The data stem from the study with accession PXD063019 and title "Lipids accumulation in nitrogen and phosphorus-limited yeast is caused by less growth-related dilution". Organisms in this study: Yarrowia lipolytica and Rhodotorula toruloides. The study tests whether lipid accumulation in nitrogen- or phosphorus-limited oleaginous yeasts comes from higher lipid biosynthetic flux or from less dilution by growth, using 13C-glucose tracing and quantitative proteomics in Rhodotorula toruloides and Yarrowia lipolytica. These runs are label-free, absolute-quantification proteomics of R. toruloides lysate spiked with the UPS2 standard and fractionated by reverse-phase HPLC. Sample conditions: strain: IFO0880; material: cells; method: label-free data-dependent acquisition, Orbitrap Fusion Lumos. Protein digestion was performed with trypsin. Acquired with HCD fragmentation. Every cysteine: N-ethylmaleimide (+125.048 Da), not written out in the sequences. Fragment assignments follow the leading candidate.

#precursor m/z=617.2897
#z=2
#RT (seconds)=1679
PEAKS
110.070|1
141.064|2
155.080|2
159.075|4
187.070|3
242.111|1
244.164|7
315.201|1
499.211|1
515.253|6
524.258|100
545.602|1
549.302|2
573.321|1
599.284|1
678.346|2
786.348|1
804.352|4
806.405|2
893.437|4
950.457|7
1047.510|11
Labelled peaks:
ion	m/z
y2+ +PK	244.164
y3+ +A	315.201
y5+ +SF	549.302
y6+ +E	678.346
y7+ +Q	806.405
y8+ +S	893.437
y9+ +G	950.457
y10+ +P	1047.510
y10++	524.258
b2+ +GE	187.070
y10-H2O++	515.253
a2+	159.075
PG internal	155.080
PGS internal	242.111
PGSQE internal	499.211
Best candidate: GEPGSQESFAPK
Confidence: 99%
PTMs: none; Chemical formula: C53H80N14O20; Calculated mass: 1232.5673 Da; Precursor mass error: -2.0 ppm; Intensity explained: 93%; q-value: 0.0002; Observed mass: 1232.565 Da